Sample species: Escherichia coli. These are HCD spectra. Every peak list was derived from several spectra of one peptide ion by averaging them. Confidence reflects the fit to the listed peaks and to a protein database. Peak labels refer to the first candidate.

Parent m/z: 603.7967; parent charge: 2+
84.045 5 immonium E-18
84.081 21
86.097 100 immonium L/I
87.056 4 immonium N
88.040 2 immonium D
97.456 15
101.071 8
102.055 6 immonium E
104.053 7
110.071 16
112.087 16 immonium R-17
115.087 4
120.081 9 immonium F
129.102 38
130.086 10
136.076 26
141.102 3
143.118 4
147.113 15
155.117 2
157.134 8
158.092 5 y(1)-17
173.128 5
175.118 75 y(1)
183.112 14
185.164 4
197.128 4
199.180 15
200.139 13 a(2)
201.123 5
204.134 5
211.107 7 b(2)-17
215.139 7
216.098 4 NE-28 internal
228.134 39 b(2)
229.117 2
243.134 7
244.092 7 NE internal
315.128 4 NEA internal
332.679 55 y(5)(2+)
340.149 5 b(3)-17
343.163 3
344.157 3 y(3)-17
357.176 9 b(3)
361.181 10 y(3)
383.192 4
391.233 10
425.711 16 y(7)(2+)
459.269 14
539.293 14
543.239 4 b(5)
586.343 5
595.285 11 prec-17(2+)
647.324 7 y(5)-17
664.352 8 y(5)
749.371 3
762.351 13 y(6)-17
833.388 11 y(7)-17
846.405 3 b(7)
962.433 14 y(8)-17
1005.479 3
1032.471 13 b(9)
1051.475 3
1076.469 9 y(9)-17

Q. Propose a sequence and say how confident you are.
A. {"LNEADFRGER": 0.99}

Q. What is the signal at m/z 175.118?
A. Ion y(1) is the peak at m/z 175.118: the last residue (R), charge 1+.

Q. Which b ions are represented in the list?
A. b2, b3, b5, b7 and b9.